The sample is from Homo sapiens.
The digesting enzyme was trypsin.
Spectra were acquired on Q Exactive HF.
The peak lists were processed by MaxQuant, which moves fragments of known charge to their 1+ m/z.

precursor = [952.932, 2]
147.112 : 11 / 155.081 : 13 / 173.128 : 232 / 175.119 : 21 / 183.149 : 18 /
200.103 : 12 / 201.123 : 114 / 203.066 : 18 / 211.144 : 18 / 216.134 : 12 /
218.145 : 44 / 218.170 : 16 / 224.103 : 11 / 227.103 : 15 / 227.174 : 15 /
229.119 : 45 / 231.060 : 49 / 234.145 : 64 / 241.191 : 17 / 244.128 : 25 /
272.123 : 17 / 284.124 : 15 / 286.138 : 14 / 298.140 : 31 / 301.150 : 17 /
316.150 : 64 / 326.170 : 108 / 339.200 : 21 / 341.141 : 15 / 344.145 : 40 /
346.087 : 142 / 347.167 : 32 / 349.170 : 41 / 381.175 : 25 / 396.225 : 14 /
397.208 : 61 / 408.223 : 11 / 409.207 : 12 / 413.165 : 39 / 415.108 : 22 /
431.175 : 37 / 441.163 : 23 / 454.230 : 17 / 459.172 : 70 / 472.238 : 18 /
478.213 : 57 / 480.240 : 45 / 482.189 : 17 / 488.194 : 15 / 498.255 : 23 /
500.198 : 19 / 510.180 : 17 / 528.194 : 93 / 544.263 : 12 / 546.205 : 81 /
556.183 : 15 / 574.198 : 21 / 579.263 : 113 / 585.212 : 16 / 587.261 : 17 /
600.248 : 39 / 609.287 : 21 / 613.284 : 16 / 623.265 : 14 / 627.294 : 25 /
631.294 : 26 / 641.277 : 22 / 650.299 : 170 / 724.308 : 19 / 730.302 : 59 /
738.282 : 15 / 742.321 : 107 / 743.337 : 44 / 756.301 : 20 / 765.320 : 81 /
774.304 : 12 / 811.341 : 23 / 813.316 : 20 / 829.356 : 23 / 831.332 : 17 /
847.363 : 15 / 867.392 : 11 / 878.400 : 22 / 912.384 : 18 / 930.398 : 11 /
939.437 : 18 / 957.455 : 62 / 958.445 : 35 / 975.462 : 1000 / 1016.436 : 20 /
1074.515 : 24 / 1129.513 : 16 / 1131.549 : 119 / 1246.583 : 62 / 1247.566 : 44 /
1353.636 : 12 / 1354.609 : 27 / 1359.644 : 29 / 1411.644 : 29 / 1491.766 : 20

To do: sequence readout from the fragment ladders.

The precursor is at m/z 952.932, its charge is 2+, and its neutral mass is 1903.849 Da.

Reading the y ions from the C-terminus, with water plus a proton (19.018) as the start:
y1 147.112: +128.094 = K
y2 234.145: +87.033 = S
y3 349.170: +115.025 = D
y4 478.213: +129.043 = E
y5 579.263: +101.050 = T
y6 650.299: +71.036 = A
y7 765.320: +115.021 = D
y8 878.400: +113.080 = L/I
y9 975.462: +97.062 = P
y10 1074.515: +99.053 = V
y11 1131.549: +57.034 = G
y12 1246.583: +115.034 = D
Gap between the last y ion and the whole peptide (MH+): 658.27 = residues left unassigned

b ions: N-terminus first, starting mass one proton (1.007):
b2 201.123: +200.116 = possibly L/I + S, or T + V (order not shown)
b3 316.150: +115.027 = D
b4 431.175: +115.025 = D
b5 546.205: +115.030 = D
b7 774.304: +228.099 = possibly D + L/I, or E + V, or M + P, or N + N (order not shown)
b8 831.332: +57.028 = G
b9 930.398: +99.066 = V

b 546.205 plus y 1246.583 differs from the neutral mass plus two protons by 113.08 = L/I

That gives {200.116}DDDLDGVPLDATEDSK; these steps do not settle the rest. Each L may be isoleucine.

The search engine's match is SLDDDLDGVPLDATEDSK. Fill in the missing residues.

Gap 200.116 -> SL (200.116)
Calculated mass 1903.853 Da; observed 1903.849 Da.

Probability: 99%
Assigned peaks:
- y1 +K, 147.11
- y2 +S, 234.15
- y3 +D, 349.17
- y4 +E, 478.21
- y5 +T, 579.26
- y6 +A, 650.30
- y7 +D, 765.32
- y8 +L, 878.40
- y9 +P, 975.46
- y10 +V, 1074.52
- y11 +G, 1131.55
- y12 +D, 1246.58
- y13 +L, 1359.64
- b2 +SL, 201.12
- b3 +D, 316.15
- b4 +D, 431.18
- b5 +D, 546.21
- b7 +LD, 774.30
- b8 +G, 831.33
- b9 +V, 930.40
- y2-H2O, 216.13
- y9-H2O, 957.46
- y9-NH3, 958.45
- b3-H2O, 298.14
- b4-H2O, 413.17
- b5-H2O, 528.19
- b6-H2O, 641.28
- b7-H2O, 756.30
- b8-H2O, 813.32
- b9-H2O, 912.38
- a2, 173.13
- int(PL-CO), 183.15
- int(DS), 203.07
- int(PL), 211.14
- int(LD), 229.12
- int(DD), 231.06
- int(DGV), 272.12
- int(LDG), 286.14
- int(PLD), 326.17
- int(LDD), 344.15
- int(DDD), 346.09
- int(PLDA), 397.21
- int(LDDD), 459.17
- int(PLDAT), 498.26
- int(PLDATE), 627.29